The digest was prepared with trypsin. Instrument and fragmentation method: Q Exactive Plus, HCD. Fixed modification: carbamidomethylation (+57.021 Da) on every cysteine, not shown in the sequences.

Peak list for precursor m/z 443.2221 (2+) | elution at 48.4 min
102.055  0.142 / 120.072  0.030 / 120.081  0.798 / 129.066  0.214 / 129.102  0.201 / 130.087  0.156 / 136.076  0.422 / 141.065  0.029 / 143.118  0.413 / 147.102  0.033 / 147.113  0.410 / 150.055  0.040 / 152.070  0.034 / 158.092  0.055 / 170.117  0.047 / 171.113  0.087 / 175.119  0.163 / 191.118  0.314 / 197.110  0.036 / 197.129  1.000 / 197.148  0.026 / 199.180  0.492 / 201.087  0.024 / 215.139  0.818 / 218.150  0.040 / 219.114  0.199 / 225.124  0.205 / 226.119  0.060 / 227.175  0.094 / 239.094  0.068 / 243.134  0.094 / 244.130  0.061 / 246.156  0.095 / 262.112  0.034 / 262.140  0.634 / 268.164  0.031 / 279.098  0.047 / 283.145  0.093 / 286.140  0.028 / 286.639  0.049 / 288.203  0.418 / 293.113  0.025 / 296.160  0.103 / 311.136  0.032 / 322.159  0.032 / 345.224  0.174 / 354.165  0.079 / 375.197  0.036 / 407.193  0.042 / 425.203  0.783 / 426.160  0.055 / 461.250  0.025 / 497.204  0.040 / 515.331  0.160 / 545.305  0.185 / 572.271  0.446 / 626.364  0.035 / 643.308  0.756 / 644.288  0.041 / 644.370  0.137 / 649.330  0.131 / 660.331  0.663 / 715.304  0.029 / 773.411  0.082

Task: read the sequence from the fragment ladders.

Since the precursor at m/z 443.2221 has charge 2+, its neutral mass is 884.430 Da.

Reading the y ions from the C-terminus, with water plus a proton (19.018) as the start:
y1 147.113: +128.095 = K
y2 262.140: +115.027 = D
y3 425.203: +163.063 = Y
y4 572.271: +147.068 = F
y5 643.308: +71.037 = A
MH+ exceeds the last y ion by 242.13, corresponding to possibly E + L/I, or K + N (order not shown)

Putting the steps together: <242.13>AFYDK. This is not a full sequence.

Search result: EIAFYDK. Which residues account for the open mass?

- EI: calculated 242.127, observed 242.13
The peptide's calculated mass is 884.428 Da.

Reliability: 99%
Matched peaks: a1 (102.055), imm(F) (120.081), y1-18 (129.102), y1-17 (130.087), imm(Y) (136.076), y1 (147.113), int. AF-28 (191.118), a2 (215.139), int. AF (219.114), b2-18 (225.124), b2 (243.134), y2-18 (244.130), y2 (262.140), int. YD (279.098), int. FY-28 (283.145), y4^2 (286.639), b3-18 (296.160), int. FY (311.136), y5^2 (322.159), y3-18 (407.193), y3 (425.203), int. AFYD (497.204), y4 (572.271), y5 (643.308)
Probably mixed in: LIDGLEAR, charge 2, m/z 443.75; its peaks: y1 (175.119), b2 (227.175), y2 (246.156), y3 (375.197), y5 (545.305), y6 (660.331), y7 (773.411)